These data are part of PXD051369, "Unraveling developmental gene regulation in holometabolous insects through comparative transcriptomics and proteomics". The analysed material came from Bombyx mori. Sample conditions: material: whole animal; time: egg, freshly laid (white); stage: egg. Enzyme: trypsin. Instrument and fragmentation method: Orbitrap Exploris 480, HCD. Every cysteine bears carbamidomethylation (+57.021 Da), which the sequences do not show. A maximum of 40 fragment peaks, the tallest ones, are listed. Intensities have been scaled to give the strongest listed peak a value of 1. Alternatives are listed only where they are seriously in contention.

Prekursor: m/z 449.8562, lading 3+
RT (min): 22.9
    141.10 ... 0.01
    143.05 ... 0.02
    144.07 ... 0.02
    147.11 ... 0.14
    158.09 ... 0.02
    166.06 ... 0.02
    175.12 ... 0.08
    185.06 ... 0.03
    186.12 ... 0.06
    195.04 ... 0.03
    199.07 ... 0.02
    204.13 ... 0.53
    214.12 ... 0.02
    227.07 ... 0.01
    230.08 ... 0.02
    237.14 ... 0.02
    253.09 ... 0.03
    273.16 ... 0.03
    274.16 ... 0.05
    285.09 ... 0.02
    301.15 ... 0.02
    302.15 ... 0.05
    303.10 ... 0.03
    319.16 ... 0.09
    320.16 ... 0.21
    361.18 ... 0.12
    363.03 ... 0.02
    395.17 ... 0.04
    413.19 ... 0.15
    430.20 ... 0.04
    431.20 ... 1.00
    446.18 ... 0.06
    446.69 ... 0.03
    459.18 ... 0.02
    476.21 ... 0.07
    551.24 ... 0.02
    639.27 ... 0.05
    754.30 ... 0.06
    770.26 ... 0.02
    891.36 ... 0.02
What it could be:
#1 DNQVHDYN(deam)GER (confidence 99%)
Mods: deamidation on N8
Elemental formula: C54H78N18O23
Calculated monoisotopic mass: 1346.5487 Da
Precursor neutral mass: 1346.547 Da
Fragment annotation: 175.12: y1, 361.18: y3, 476.21: y4, 639.27: y5, 754.30: y6, 891.36: y7, 446.18: y7^2, 230.08: b2, 158.09: y1-NH3, 459.18: y4-NH3, 551.24: y9-NH3^2